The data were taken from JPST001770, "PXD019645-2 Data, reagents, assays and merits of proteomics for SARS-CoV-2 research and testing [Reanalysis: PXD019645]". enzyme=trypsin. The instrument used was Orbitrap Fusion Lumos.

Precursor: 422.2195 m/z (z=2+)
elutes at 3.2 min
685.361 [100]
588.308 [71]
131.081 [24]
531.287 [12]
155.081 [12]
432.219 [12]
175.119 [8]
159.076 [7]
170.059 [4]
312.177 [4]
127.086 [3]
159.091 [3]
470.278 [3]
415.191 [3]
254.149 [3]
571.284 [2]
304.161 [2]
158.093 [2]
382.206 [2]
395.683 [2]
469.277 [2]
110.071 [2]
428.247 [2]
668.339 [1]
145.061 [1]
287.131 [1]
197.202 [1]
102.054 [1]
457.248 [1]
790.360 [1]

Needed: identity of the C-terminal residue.
That is arginine (R).

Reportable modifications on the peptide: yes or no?
No modifications to list.

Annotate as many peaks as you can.
y1 at 175.119, y2 at 304.161, y3 at 432.219, y4 at 531.287, y5 at 588.308, y6 at 685.361, b2 at 159.076, y1-NH3 at 158.093, y2-NH3 at 287.131, y3-NH3 at 415.191, y5-NH3 at 571.284, y6-NH3 at 668.339, a2 at 131.081, int(PG-CO) at 127.086, int(PG) at 155.081, int(PGV) at 254.149, int(PGVQ) at 382.206, Imm-E at 102.054

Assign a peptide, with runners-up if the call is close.
SAPGVQER (confidence 99%)